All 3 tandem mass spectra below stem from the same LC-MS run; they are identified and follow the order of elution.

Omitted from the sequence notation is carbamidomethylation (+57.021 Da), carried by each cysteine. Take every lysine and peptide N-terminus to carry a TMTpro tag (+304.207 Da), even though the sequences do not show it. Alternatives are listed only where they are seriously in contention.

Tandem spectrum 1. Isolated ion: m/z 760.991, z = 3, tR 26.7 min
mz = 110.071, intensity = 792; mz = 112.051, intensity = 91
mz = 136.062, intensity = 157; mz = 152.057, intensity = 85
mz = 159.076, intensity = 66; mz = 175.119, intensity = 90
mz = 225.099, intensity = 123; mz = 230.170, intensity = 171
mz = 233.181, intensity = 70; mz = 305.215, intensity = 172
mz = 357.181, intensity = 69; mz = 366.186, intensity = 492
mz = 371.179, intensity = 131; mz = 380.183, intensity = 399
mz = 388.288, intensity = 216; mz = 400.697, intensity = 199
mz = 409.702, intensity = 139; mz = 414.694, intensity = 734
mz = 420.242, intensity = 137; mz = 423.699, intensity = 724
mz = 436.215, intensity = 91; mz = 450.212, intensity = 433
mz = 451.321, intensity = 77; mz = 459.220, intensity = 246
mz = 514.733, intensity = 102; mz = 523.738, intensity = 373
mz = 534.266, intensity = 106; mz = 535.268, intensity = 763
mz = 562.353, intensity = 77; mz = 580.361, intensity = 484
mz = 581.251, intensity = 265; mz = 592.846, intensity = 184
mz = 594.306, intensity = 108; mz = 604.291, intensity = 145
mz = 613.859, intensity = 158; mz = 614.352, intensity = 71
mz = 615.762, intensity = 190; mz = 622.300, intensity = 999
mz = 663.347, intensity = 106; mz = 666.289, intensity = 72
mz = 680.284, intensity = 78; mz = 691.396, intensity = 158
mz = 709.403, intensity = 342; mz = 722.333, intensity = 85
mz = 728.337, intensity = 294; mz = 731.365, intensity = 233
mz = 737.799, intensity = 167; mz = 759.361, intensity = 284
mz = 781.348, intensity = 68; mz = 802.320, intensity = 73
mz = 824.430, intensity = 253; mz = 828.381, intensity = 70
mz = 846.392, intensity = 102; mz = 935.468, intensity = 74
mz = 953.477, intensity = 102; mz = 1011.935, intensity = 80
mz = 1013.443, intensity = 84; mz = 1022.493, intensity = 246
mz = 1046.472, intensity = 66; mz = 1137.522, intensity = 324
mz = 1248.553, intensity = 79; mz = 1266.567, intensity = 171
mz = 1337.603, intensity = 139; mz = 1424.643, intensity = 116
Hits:
  DDSHSAEDS[Phospho]EDEKE (99%)
Intensity explained: 78%
Cleavage: one end was not made by the enzyme
Order not fixed by the main ion series: K13-E14
Identified fragments:
mz = 110.071, intensity = 792, label = imm. H; mz = 112.051, intensity = 91, label = unassigned
mz = 136.062, intensity = 157, label = unassigned; mz = 152.057, intensity = 85, label = unassigned
mz = 159.076, intensity = 66, label = int SA; mz = 175.119, intensity = 90, label = unassigned
mz = 225.099, intensity = 123, label = int SH; mz = 230.170, intensity = 171, label = unassigned
mz = 233.181, intensity = 70, label = unassigned; mz = 305.215, intensity = 172, label = intact tag
mz = 357.181, intensity = 69, label = unassigned; mz = 366.186, intensity = 492, label = unassigned
mz = 371.179, intensity = 131, label = b4-H2O^2; mz = 380.183, intensity = 399, label = b4^2
mz = 388.288, intensity = 216, label = unassigned; mz = 400.697, intensity = 199, label = unassigned
mz = 409.702, intensity = 139, label = unassigned; mz = 414.694, intensity = 734, label = b5-H2O^2
mz = 420.242, intensity = 137, label = b1; mz = 423.699, intensity = 724, label = b5^2
mz = 436.215, intensity = 91, label = unassigned; mz = 450.212, intensity = 433, label = b6-H2O^2
mz = 451.321, intensity = 77, label = unassigned; mz = 459.220, intensity = 246, label = b6^2
mz = 514.733, intensity = 102, label = b7-H2O^2; mz = 523.738, intensity = 373, label = b7^2
mz = 534.266, intensity = 106, label = unassigned; mz = 535.268, intensity = 763, label = b2
mz = 562.353, intensity = 77, label = y2-H2O; mz = 580.361, intensity = 484, label = y2
mz = 581.251, intensity = 265, label = b8^2; mz = 592.846, intensity = 184, label = unassigned
mz = 594.306, intensity = 108, label = a3; mz = 604.291, intensity = 145, label = b3-H2O
mz = 613.859, intensity = 158, label = unassigned; mz = 614.352, intensity = 71, label = unassigned
mz = 615.762, intensity = 190, label = b9-H3PO4^2; mz = 622.300, intensity = 999, label = b3
mz = 663.347, intensity = 106, label = unassigned; mz = 666.289, intensity = 72, label = unassigned
mz = 680.284, intensity = 78, label = b10-H3PO4^2; mz = 691.396, intensity = 158, label = y3-H2O
mz = 709.403, intensity = 342, label = y3; mz = 722.333, intensity = 85, label = unassigned
mz = 728.337, intensity = 294, label = prec-H3PO4^3; mz = 731.365, intensity = 233, label = a4
mz = 737.799, intensity = 167, label = b11-H3PO4^2; mz = 759.361, intensity = 284, label = b4
mz = 781.348, intensity = 68, label = y11-H3PO4^2; mz = 802.320, intensity = 73, label = b12-H3PO4^2
mz = 824.430, intensity = 253, label = y4; mz = 828.381, intensity = 70, label = b5-H2O
mz = 846.392, intensity = 102, label = b5; mz = 935.468, intensity = 74, label = y5-H2O
mz = 953.477, intensity = 102, label = y5; mz = 1011.935, intensity = 80, label = unassigned
mz = 1013.443, intensity = 84, label = unassigned; mz = 1022.493, intensity = 246, label = y6-H3PO4
mz = 1046.472, intensity = 66, label = b7; mz = 1137.522, intensity = 324, label = y7-H3PO4
mz = 1248.553, intensity = 79, label = unassigned; mz = 1266.567, intensity = 171, label = y8-H3PO4
mz = 1337.603, intensity = 139, label = y9-H3PO4; mz = 1424.643, intensity = 116, label = y10-H3PO4

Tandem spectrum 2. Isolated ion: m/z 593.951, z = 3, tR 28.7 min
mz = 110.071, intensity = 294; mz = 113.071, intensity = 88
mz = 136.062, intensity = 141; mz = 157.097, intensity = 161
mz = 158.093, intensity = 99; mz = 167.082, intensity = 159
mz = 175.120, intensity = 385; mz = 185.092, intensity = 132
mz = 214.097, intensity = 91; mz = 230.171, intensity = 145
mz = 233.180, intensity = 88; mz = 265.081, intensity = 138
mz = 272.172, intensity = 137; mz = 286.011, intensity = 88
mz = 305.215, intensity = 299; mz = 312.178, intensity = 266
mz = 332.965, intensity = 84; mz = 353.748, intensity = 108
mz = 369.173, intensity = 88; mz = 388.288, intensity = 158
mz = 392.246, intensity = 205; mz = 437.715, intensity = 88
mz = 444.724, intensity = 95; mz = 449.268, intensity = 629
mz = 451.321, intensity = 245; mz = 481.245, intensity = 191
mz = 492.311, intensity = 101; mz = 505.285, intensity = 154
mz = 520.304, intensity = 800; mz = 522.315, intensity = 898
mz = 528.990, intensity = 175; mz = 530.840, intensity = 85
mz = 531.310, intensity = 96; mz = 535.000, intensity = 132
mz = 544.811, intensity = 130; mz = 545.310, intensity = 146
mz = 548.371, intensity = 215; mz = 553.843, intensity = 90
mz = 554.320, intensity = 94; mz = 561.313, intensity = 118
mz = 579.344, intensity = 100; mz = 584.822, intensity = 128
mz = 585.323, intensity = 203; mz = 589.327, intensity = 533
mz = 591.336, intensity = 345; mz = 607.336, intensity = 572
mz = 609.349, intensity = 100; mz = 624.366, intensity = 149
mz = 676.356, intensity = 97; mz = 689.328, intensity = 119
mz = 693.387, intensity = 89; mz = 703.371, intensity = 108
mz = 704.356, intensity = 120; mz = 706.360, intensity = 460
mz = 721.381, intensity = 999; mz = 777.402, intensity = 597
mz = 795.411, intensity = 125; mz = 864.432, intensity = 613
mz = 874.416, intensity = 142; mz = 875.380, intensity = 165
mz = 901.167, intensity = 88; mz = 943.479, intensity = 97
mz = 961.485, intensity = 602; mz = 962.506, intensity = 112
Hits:
  SGASNPSADS[Phospho]PLHR (98%)
Intensity explained: 69%
Cleavage: one end was not made by the enzyme
Order not fixed by the main ion series: P6-S7, A8-S10, P11-L12
Identified fragments:
mz = 110.071, intensity = 294, label = imm. H; mz = 113.071, intensity = 88, label = unassigned
mz = 136.062, intensity = 141, label = unassigned; mz = 157.097, intensity = 161, label = int PS-CO
mz = 158.093, intensity = 99, label = y1-NH3; mz = 167.082, intensity = 159, label = int PS-H2O
mz = 175.120, intensity = 385, label = y1; mz = 185.092, intensity = 132, label = int PS
mz = 214.097, intensity = 91, label = unassigned; mz = 230.171, intensity = 145, label = unassigned
mz = 233.180, intensity = 88, label = unassigned; mz = 265.081, intensity = 138, label = unassigned
mz = 272.172, intensity = 137, label = unassigned; mz = 286.011, intensity = 88, label = unassigned
mz = 305.215, intensity = 299, label = intact tag; mz = 312.178, intensity = 266, label = y2
mz = 332.965, intensity = 84, label = unassigned; mz = 353.748, intensity = 108, label = unassigned
mz = 369.173, intensity = 88, label = unassigned; mz = 388.288, intensity = 158, label = unassigned
mz = 392.246, intensity = 205, label = b1; mz = 437.715, intensity = 88, label = unassigned
mz = 444.724, intensity = 95, label = unassigned; mz = 449.268, intensity = 629, label = b2
mz = 451.321, intensity = 245, label = unassigned; mz = 481.245, intensity = 191, label = y9-H3PO4^2
mz = 492.311, intensity = 101, label = a3; mz = 505.285, intensity = 154, label = y4-NH3
mz = 520.304, intensity = 800, label = b3; mz = 522.315, intensity = 898, label = y4
mz = 528.990, intensity = 175, label = unassigned; mz = 530.840, intensity = 85, label = unassigned
mz = 531.310, intensity = 96, label = unassigned; mz = 535.000, intensity = 132, label = unassigned
mz = 544.811, intensity = 130, label = unassigned; mz = 545.310, intensity = 146, label = unassigned
mz = 548.371, intensity = 215, label = unassigned; mz = 553.843, intensity = 90, label = unassigned
mz = 554.320, intensity = 94, label = unassigned; mz = 561.313, intensity = 118, label = unassigned
mz = 579.344, intensity = 100, label = a4; mz = 584.822, intensity = 128, label = unassigned
mz = 585.323, intensity = 203, label = unassigned; mz = 589.327, intensity = 533, label = b4-H2O
mz = 591.336, intensity = 345, label = y5-H3PO4; mz = 607.336, intensity = 572, label = b4
mz = 609.349, intensity = 100, label = unassigned; mz = 624.366, intensity = 149, label = unassigned
mz = 676.356, intensity = 97, label = unassigned; mz = 689.328, intensity = 119, label = unassigned
mz = 693.387, intensity = 89, label = a5; mz = 703.371, intensity = 108, label = b5-H2O
mz = 704.356, intensity = 120, label = b5-NH3; mz = 706.360, intensity = 460, label = y6-H3PO4
mz = 721.381, intensity = 999, label = b5; mz = 777.402, intensity = 597, label = y7-H3PO4
mz = 795.411, intensity = 125, label = unassigned; mz = 864.432, intensity = 613, label = y8-H3PO4
mz = 874.416, intensity = 142, label = unassigned; mz = 875.380, intensity = 165, label = y7
mz = 901.167, intensity = 88, label = unassigned; mz = 943.479, intensity = 97, label = unassigned
mz = 961.485, intensity = 602, label = y9-H3PO4; mz = 962.506, intensity = 112, label = unassigned

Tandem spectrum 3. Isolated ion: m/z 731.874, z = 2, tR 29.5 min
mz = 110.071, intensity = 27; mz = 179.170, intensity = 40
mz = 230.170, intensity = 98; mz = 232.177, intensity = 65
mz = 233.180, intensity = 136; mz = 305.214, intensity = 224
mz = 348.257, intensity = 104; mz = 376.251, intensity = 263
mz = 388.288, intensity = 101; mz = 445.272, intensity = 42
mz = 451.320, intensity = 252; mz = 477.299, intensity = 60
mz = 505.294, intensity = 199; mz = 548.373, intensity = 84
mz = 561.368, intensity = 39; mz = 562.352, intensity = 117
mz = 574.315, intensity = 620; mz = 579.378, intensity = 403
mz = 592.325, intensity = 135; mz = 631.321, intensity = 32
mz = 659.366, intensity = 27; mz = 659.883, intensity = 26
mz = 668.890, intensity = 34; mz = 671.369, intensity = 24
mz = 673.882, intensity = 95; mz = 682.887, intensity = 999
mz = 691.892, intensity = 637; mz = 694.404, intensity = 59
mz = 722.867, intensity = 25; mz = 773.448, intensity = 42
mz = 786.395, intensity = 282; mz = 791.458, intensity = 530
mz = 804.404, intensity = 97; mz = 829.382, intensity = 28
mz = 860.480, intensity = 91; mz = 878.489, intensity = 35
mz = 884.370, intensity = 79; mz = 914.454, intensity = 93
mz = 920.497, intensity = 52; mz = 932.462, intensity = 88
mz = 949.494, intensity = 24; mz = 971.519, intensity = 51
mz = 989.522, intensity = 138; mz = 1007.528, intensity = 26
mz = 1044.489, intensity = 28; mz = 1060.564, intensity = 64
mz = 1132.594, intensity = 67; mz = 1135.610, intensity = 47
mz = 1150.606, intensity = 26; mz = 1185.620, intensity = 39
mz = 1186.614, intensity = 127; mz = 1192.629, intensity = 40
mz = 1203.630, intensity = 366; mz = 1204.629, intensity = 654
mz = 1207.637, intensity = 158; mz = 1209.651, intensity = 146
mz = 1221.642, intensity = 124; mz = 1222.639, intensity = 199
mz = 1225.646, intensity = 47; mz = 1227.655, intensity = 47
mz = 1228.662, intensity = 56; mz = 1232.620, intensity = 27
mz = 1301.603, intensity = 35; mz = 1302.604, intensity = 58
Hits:
  AES[Phospho]PDQK (99%)
Intensity explained: 52%
Cleavage: one end was not made by the enzyme
Order not fixed by the main ion series: none
Identified fragments:
mz = 110.071, intensity = 27, label = unassigned; mz = 179.170, intensity = 40, label = unassigned
mz = 230.170, intensity = 98, label = unassigned; mz = 232.177, intensity = 65, label = unassigned
mz = 233.180, intensity = 136, label = unassigned; mz = 305.214, intensity = 224, label = intact tag
mz = 348.257, intensity = 104, label = a1; mz = 376.251, intensity = 263, label = b1
mz = 388.288, intensity = 101, label = unassigned; mz = 445.272, intensity = 42, label = unassigned
mz = 451.320, intensity = 252, label = y1; mz = 477.299, intensity = 60, label = a2
mz = 505.294, intensity = 199, label = b2; mz = 548.373, intensity = 84, label = unassigned
mz = 561.368, intensity = 39, label = y2-H2O; mz = 562.352, intensity = 117, label = y2-NH3
mz = 574.315, intensity = 620, label = b3-H3PO4; mz = 579.378, intensity = 403, label = y2
mz = 592.325, intensity = 135, label = unassigned; mz = 631.321, intensity = 32, label = unassigned
mz = 659.366, intensity = 27, label = unassigned; mz = 659.883, intensity = 26, label = unassigned
mz = 668.890, intensity = 34, label = unassigned; mz = 671.369, intensity = 24, label = b4-H3PO4
mz = 673.882, intensity = 95, label = unassigned; mz = 682.887, intensity = 999, label = prec-H3PO4^2
mz = 691.892, intensity = 637, label = unassigned; mz = 694.404, intensity = 59, label = y3
mz = 722.867, intensity = 25, label = prec-H2O^2; mz = 773.448, intensity = 42, label = y4-H2O
mz = 786.395, intensity = 282, label = b5-H3PO4; mz = 791.458, intensity = 530, label = y4
mz = 804.404, intensity = 97, label = unassigned; mz = 829.382, intensity = 28, label = unassigned
mz = 860.480, intensity = 91, label = y5-H3PO4; mz = 878.489, intensity = 35, label = unassigned
mz = 884.370, intensity = 79, label = b5; mz = 914.454, intensity = 93, label = b6-H3PO4
mz = 920.497, intensity = 52, label = unassigned; mz = 932.462, intensity = 88, label = unassigned
mz = 949.494, intensity = 24, label = unassigned; mz = 971.519, intensity = 51, label = unassigned
mz = 989.522, intensity = 138, label = y6-H3PO4; mz = 1007.528, intensity = 26, label = unassigned
mz = 1044.489, intensity = 28, label = unassigned; mz = 1060.564, intensity = 64, label = unassigned
mz = 1132.594, intensity = 67, label = unassigned; mz = 1135.610, intensity = 47, label = unassigned
mz = 1150.606, intensity = 26, label = unassigned; mz = 1185.620, intensity = 39, label = unassigned
mz = 1186.614, intensity = 127, label = unassigned; mz = 1192.629, intensity = 40, label = unassigned
mz = 1203.630, intensity = 366, label = unassigned; mz = 1204.629, intensity = 654, label = unassigned
mz = 1207.637, intensity = 158, label = unassigned; mz = 1209.651, intensity = 146, label = unassigned
mz = 1221.642, intensity = 124, label = unassigned; mz = 1222.639, intensity = 199, label = unassigned
mz = 1225.646, intensity = 47, label = unassigned; mz = 1227.655, intensity = 47, label = unassigned
mz = 1228.662, intensity = 56, label = unassigned; mz = 1232.620, intensity = 27, label = unassigned
mz = 1301.603, intensity = 35, label = unassigned; mz = 1302.604, intensity = 58, label = unassigned

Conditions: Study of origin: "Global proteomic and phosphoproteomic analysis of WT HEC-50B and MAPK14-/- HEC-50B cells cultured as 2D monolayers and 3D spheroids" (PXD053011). Species sampled: Homo sapiens. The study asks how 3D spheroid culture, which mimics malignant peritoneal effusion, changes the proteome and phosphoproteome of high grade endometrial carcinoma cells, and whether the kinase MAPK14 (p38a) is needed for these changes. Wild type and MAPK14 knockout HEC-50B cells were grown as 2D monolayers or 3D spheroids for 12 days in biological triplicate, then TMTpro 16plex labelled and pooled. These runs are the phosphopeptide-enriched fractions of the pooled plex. Conditions of this sample: strain: HEC-50B; material: cells; time: 12 days culture; extract: phosphopeptides (Fe-NTA enrichment); mixed conditions: wild type and MAPK14 knockout, 2D monolayer and 3D spheroid; fraction: 1. Peptides were generated by digestion with trypsin. For these measurements the instrument was Orbitrap Exploris 480 and fragmentation was done by HCD.